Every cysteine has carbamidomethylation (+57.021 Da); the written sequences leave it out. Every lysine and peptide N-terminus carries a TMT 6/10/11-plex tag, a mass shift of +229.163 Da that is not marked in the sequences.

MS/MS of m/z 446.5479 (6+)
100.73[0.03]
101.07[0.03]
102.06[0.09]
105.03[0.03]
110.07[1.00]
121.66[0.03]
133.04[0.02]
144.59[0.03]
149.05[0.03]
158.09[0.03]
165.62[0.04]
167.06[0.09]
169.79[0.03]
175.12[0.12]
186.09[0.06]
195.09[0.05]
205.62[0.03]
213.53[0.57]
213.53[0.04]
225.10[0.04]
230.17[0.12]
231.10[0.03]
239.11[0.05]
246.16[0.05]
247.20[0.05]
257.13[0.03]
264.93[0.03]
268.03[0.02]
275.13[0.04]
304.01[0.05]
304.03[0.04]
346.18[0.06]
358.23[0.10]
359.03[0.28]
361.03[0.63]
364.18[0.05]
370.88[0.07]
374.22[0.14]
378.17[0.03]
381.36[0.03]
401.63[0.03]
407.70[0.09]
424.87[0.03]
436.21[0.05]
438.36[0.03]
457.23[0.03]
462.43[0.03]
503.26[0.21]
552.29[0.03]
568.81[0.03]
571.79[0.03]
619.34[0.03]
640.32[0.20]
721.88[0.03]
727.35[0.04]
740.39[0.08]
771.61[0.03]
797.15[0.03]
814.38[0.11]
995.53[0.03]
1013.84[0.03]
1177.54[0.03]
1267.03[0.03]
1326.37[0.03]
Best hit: QSGTHHTESSSHGQAVSSHEQAR
Certainty: 99%
PTMs: only the fixed ones
Error: -0.2 ppm
Cleavages seen: 11 of 22
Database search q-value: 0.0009
Organism: Homo sapiens
Measured neutral mass: 2673.244 Da
Fragment matches:
y1	175.12
y2	246.16
y3	374.22
y4	503.26
y5	640.32
y6	727.35
y6++	364.18
y7	814.38
y7++	407.70
y8++	457.23
y12+++	436.21
b1	358.23
b5	740.39
y1-NH3	158.09
b9-NH3	1177.54
internal-GQ	186.09
internal-HG	195.09
internal-SH	225.10
internal-TE	231.10
internal-TH	239.11
internal-GQA	257.13
internal-HH	275.13
imm(Q)	101.07
imm(E)	102.06
imm(H)	110.07
cleaved tag	230.17

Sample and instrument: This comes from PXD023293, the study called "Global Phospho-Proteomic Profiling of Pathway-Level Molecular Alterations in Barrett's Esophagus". The sample material stems from Homo sapiens. Sample details: material: esophageal biopsy; multiplexed: Barrett's esophagus, paired adjacent normal and non-Barrett's control biopsies. Peptides were produced with trypsin as the protease. The instrument in this experiment was Q Exactive HF-X. Processing: isotope clusters collapsed and converted to charge 1; other peaks left as measured.